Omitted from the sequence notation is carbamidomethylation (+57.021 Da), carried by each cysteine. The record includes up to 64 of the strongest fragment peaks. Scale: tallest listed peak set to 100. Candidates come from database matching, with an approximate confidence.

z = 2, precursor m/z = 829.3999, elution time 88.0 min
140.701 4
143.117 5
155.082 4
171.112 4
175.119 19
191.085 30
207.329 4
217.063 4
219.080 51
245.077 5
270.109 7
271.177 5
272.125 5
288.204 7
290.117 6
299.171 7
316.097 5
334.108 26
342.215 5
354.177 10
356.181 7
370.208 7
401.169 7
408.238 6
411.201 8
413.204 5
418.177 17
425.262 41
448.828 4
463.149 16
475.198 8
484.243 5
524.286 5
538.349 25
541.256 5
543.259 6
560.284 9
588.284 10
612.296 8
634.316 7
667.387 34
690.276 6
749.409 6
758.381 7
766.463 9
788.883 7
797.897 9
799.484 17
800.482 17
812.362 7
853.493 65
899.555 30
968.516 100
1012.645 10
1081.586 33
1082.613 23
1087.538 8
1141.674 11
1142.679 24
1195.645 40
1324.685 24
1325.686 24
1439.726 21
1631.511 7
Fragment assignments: 155.08 -> b_2-CH4SO, 175.12 -> y_1, 191.09 -> a_2, 219.08 -> b_2, 245.08 -> internal DE, 270.11 -> b_3-CH4SO, 271.18 -> y_2-NH3, 288.20 -> y_2, 316.10 -> b_3-H2O, 334.11 -> b_3, 408.24 -> y_3-NH3, 425.26 -> y_3, 463.15 -> b_4, 538.35 -> y_4, 667.39 -> y_5, 690.28 -> b_6, 766.46 -> y_6, 853.49 -> y_7, 968.52 -> y_8, 1195.65 -> y_10, 1324.69 -> y_11, 1325.69 -> y_11 M+1, 1439.73 -> y_12
Suggested sequence: M(+15.99)ADENLDSVEIHLR (prob. 0.99)
Modifications: oxidation on M1; Formula: C68H112N20O26S; Precursor error: +4.5 ppm; Cleavages seen: 11 of 13; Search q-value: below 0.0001; Precursor neutral mass: 1656.785 Da; Order not fixed by the main ion series: M1-A2, N5-L6

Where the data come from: Protein cleavage by trypsin. The technique used to fragment the peptides was HCD.